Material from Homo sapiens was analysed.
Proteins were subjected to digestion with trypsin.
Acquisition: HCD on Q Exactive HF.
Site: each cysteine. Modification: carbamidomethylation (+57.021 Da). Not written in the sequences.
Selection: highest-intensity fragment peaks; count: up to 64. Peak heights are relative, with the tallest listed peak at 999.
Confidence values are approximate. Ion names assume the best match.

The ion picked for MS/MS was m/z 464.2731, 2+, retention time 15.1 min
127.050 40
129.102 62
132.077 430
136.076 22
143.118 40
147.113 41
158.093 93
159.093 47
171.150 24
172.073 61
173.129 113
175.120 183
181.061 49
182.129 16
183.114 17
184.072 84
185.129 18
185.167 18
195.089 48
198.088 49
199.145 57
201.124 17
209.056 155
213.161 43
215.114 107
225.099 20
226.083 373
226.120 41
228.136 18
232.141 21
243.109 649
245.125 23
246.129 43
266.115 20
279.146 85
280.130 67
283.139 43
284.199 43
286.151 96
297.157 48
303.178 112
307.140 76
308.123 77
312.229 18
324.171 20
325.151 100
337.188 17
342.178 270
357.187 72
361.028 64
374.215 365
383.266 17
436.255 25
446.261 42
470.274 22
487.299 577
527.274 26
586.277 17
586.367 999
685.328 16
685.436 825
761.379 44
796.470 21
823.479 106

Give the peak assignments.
[(158.09, "y_1-NH3"), (171.15, "internal-VV-CO"), (175.12, "y_1"), (185.13, "internal-IA"), (185.17, "internal-VI-CO"), (199.15, "internal-VV"), (213.16, "internal-VI"), (215.11, "a_2"), (225.10, "b_2-H2O"), (226.08, "b_2-NH3"), (228.14, "internal-QV"), (232.14, "y_2"), (243.11, "b_2"), (284.20, "internal-VIA"), (286.15, "y_3-NH3"), (303.18, "y_3"), (312.23, "internal-VVI"), (324.17, "b_3-H2O"), (325.15, "b_3-NH3"), (342.18, "b_3"), (357.19, "y_4-NH3"), (374.22, "y_4"), (383.27, "internal-VVIA"), (470.27, "y_5-NH3"), (487.30, "y_5"), (586.37, "y_6"), (685.44, "y_7"), (796.47, "y_8-NH3")]

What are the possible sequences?
NQVVIAAGR
Confidence: 0.99
Lower-ranked matches: nothing close

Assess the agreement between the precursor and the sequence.
Using the theoretical m/z of 464.2722, one obtains an error of +2.0 ppm.

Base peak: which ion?
Peak m/z 586.367 -> y_6: the last 6 residues (VIAAGR), charge 1+.

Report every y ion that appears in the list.
y1, y2, y3, y4, y5, y6 and y7.

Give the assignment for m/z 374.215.
The ion y_4 gives the peak at m/z 374.215; it corresponds to the last 4 residues (AAGR), charge 1+.